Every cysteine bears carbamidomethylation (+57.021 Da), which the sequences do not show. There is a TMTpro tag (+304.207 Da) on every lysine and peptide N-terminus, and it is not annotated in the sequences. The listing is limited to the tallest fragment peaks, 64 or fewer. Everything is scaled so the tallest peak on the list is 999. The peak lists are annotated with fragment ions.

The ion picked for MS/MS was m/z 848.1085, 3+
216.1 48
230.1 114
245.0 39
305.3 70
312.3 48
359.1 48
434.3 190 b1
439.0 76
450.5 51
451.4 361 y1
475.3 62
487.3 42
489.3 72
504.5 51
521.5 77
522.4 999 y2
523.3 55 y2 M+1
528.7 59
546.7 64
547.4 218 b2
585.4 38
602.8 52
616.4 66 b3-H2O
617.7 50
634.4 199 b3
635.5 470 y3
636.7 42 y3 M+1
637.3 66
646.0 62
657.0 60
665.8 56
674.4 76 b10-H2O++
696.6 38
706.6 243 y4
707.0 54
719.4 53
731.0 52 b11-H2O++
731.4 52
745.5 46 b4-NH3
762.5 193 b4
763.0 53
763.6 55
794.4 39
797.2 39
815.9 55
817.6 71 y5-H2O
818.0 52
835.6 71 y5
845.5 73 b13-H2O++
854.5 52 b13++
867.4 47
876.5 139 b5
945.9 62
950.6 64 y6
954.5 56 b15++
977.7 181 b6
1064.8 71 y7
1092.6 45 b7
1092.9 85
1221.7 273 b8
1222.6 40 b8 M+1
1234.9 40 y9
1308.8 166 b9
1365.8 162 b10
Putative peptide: ELSQNTDESGLNDEAIAK 0.99
Formula: C94[13C]14H178N24[15N]4O41
Calculated monoisotopic mass: 2541.3055 Da
Intensity explained: 70%
Bond coverage: 17 of 17
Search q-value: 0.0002
Source protein: Replication factor C subunit 1 (RFC1, P35251)
Organism: Homo sapiens
Measured neutral mass: 2541.304 Da
Residues the ladder does not order: none

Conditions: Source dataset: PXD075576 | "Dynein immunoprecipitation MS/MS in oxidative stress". The sample under study is from Homo sapiens. Protease: trypsin. For these measurements the instrument was Orbitrap Eclipse and fragmentation was done by HCD. Fragment masses are of low resolution, good to about 0.5 m/z.